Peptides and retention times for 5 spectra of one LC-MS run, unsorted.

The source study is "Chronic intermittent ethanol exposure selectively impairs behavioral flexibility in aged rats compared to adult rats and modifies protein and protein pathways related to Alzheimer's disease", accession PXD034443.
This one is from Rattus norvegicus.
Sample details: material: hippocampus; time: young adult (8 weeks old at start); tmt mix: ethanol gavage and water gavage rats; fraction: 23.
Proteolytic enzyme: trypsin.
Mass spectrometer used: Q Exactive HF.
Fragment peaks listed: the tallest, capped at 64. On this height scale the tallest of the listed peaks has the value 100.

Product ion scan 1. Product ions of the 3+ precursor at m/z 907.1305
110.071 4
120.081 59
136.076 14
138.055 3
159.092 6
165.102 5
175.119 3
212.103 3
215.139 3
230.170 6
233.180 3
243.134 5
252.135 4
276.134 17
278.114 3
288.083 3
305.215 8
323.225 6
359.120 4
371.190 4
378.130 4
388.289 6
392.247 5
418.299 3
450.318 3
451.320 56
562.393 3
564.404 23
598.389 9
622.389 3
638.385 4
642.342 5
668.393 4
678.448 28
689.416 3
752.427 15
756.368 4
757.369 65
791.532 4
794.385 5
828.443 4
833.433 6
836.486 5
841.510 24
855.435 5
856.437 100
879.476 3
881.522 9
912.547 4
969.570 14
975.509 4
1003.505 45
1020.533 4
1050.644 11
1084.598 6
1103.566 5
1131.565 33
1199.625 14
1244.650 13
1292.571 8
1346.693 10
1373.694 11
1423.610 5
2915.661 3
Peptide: [TMTpro]-SSYDVFQLEFN[Deamidated]DGAYNIK[TMTpro] - almost certain
Fragment annotation: 856.44 = b(5), 757.37 = b(4), 120.08 = imm(F), 451.32 = y(1), 1003.51 = b(6), 1131.57 = b(7), 678.45 = y(3), 841.51 = y(4), 564.40 = y(2), 276.13 = internal-FQ, 136.08 = imm(Y), 969.57 = y(6), 1199.63 = y(8), 1244.65 = b(8), 1373.69 = b(9), 1346.69 = y(9), 305.22 = whole tag, 1084.60 = y(7), 642.34 = b(3), 243.13 = internal-LE, 392.25 = b(1), 1103.57 = a(7), 828.44 = a(5), 359.12 = internal-N[Deamidated]DGA, 912.55 = y(5), 975.51 = a(6), 371.19 = internal-QLE, 378.13 = internal-FN[Deamidated]D, 215.14 = internal-LE-CO, 288.08 = internal-N[Deamidated]DG, 278.11 = internal-YN
tR = 94.7 min

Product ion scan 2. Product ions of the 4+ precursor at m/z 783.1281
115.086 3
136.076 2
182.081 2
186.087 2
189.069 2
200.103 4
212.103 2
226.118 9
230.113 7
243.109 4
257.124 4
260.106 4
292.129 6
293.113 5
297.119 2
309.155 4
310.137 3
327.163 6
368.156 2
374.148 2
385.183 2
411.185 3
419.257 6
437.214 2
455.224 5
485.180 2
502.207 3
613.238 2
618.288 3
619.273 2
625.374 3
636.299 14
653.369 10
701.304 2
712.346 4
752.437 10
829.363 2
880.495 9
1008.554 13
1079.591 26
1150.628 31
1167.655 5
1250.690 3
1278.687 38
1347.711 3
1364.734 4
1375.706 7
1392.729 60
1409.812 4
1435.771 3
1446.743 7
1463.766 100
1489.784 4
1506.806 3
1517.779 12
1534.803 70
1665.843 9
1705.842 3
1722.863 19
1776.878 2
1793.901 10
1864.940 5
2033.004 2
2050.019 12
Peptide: [TMTpro]-NPHVQQAAQNAAMGAAQGAMNQPQTQY - almost certain
Fragment annotation: 1463.77 = b(11), 1534.80 = b(12), 1392.73 = b(10), 1278.69 = b(9), 1150.63 = b(8), 1079.59 = b(7), 1722.86 = b(14), 636.30 = y(5), 1008.55 = b(6), 2050.02 = b(18), 1517.78 = b(12)-NH3, 1793.90 = b(15), 752.44 = b(4), 653.37 = b(3), 880.50 = b(5), 1665.84 = b(13), 226.12 = internal-QP, 1375.71 = b(10)-NH3, 1446.74 = b(11)-NH3, 230.11 = internal-QT, 292.13 = y(2)-H2O, 327.16 = internal-PQT, 419.26 = b(1), 455.22 = internal-QPQT, 293.11 = y(2)-NH3, 1864.94 = b(16), 260.11 = internal-AMG, 1364.73 = a(10), 257.12 = internal-QQ, 200.10 = internal-QA, 243.11 = internal-QN, 309.16 = internal-PQT-H2O, 625.37 = a(3), 1250.69 = a(9), 310.14 = y(2), 1435.77 = a(11), 618.29 = y(5)-H2O, 1506.81 = a(12), 411.19 = y(3), 1705.84 = b(14)-NH3, 186.09 = internal-NA, 619.27 = y(5)-NH3, 374.15 = internal-MNQ, 182.08 = y(1), 2033.00 = b(18)-NH3, 189.07 = internal-MG, 212.10 = internal-QT-H2O, 1776.88 = b(15)-NH3, 136.08 = imm(Y), 385.18 = internal-AAQN
tR = 57.5 min

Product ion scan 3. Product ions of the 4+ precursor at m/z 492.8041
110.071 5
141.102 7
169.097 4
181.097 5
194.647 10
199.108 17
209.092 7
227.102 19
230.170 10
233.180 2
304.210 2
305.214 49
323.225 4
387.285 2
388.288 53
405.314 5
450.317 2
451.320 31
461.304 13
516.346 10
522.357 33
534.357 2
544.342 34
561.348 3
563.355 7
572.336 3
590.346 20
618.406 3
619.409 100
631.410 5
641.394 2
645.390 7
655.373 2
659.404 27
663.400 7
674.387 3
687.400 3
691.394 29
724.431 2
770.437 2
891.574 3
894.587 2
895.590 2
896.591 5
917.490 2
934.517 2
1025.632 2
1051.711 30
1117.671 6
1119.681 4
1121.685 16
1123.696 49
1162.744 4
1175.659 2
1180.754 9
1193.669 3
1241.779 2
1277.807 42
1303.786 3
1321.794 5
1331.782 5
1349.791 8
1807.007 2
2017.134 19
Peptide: EK[TMTpro]EPEK[TMTpro]PAK[TMTpro] - almost certain
Fragment annotation: 619.41 = y(3), 305.21 = whole tag, 1277.81 = y(6), 544.34 = b(2)-H2O, 522.36 = y(2), 451.32 = y(1), 1051.71 = y(4), 691.39 = b(3), 659.40 = internal-K[TMTpro]EP, 227.10 = internal-EP, 199.11 = internal-EP-CO, 1180.75 = y(5), 1349.79 = b(6), 663.40 = a(3), 141.10 = internal-PA-CO, 209.09 = internal-EP-H2O, 1321.79 = a(6), 1331.78 = b(6)-H2O, 1162.74 = y(5)-H2O, 169.10 = internal-PA, 534.36 = a(2), 770.44 = b(4)-H2O, 917.49 = b(5), 641.39 = internal-K[TMTpro]EP-H2O
tR = 28.6 min

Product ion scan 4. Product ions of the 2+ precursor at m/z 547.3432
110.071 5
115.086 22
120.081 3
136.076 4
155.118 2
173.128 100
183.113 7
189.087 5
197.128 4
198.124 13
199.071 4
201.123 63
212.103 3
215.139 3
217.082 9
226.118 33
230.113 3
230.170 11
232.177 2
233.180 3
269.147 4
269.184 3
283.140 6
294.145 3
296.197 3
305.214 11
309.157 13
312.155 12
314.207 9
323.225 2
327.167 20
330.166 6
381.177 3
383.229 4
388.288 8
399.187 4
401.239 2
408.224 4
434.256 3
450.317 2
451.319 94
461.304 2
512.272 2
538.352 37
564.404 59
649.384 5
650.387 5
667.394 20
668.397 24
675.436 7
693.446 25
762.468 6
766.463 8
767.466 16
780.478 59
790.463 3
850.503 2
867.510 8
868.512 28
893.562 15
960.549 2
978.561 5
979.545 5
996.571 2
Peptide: SLLSELK[TMTpro] - highly likely
Fragment annotation: 173.13 = a(2), 451.32 = y(1), 201.12 = b(2), 780.48 = y(4), 564.40 = y(2), 693.45 = y(3), 893.56 = y(5), 312.16 = internal-LSE-H2O, 305.21 = whole tag, 217.08 = internal-SE, 314.21 = b(3), 675.44 = y(3)-H2O, 183.11 = b(2)-H2O, 330.17 = internal-LSE, 762.47 = y(4)-H2O, 189.09 = internal-SE-CO, 199.07 = internal-SE-H2O, 383.23 = b(4)-H2O, 296.20 = b(3)-H2O, 512.27 = b(5)-H2O, 401.24 = b(4)
tR = 62.1 min

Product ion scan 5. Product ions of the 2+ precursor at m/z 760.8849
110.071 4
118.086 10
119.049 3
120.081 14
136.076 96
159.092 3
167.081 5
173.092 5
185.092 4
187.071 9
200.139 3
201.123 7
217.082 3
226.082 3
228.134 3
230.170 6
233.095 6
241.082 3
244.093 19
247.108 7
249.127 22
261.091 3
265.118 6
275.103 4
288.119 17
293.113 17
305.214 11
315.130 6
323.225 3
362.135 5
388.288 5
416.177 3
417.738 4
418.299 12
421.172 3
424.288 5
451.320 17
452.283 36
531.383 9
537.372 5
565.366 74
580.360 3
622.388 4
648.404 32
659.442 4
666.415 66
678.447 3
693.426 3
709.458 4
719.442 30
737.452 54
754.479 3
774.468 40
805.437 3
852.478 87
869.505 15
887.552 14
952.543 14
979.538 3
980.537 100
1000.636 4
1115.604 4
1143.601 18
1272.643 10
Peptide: [TMTpro]-FITAN[Deamidated]QYEMV - almost certain
Fragment annotation: 980.54 = b(6), 136.08 = imm(Y), 852.48 = b(5), 565.37 = b(2), 666.42 = b(3), 737.45 = b(4), 452.28 = b(1), 648.40 = b(3)-H2O, 719.44 = b(4)-H2O, 249.13 = y(2), 244.09 = internal-N[Deamidated]Q, 1143.60 = b(7), 288.12 = internal-TAN[Deamidated], 293.11 = internal-YE, 120.08 = imm(F), 952.54 = a(6), 305.21 = whole tag, 118.09 = y(1), 1272.64 = b(8), 187.07 = internal-AN[Deamidated], 265.12 = internal-YE-CO, 233.10 = internal-EM-CO, 315.13 = internal-AN[Deamidated]Q, 424.29 = a(1), 537.37 = a(2), 173.09 = internal-TA, 1115.60 = a(7), 275.10 = internal-YE-H2O, 709.46 = a(4), 261.09 = internal-EM, 416.18 = internal-TAN[Deamidated]Q, 421.17 = internal-QYE
tR = 92.5 min